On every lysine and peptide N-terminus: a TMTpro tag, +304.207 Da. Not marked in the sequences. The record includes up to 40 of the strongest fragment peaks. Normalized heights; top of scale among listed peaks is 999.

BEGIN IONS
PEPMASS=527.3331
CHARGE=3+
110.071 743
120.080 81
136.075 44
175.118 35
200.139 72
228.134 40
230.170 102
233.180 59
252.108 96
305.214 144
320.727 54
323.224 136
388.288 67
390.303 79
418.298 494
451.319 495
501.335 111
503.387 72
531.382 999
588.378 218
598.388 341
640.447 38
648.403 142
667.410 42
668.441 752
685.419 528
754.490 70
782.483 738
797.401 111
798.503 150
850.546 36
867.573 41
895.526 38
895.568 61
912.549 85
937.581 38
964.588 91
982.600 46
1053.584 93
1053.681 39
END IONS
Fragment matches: 110.071 (imm. H) | 120.080 (imm. F) | 200.139 (int(NL-CO)) | 228.134 (int(NL)) | 252.108 (int(HN)) | 305.214 (cleaved tag) | 390.303 (a1) | 418.298 (b1) | 451.319 (y1) | 503.387 (a2) | 531.382 (b2) | 598.388 (y2) | 640.447 (a3) | 667.410 (y3-H2O) | 668.441 (b3) | 685.419 (y3) | 754.490 (a4) | 782.483 (b4) | 798.503 (y4) | 867.573 (a5) | 895.526 (y5-NH3) | 895.568 (b5) | 912.549 (y5) | 964.588 (b6-H2O) | 982.600 (b6)
Leading candidate: LIHNLSFK
Confidence: very strong
Lower-ranked matches: none found
Modifications: only the fixed ones
Calculated monoisotopic mass: 1578.9743 Da
Precursor error: +2.0 ppm
Order taken from the database: none

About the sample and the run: The biological source of the sample is Mus musculus. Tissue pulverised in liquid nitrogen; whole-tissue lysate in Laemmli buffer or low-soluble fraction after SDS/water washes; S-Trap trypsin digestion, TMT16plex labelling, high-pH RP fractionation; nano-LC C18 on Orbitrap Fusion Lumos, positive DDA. Recorded for this sample: strain: C57BL/6J; genotype: wild type; mixed in run: ages 6, 15, 24 and 30 months. Proteins were digested with trypsin. Mass spectrometer used: Orbitrap Fusion Lumos.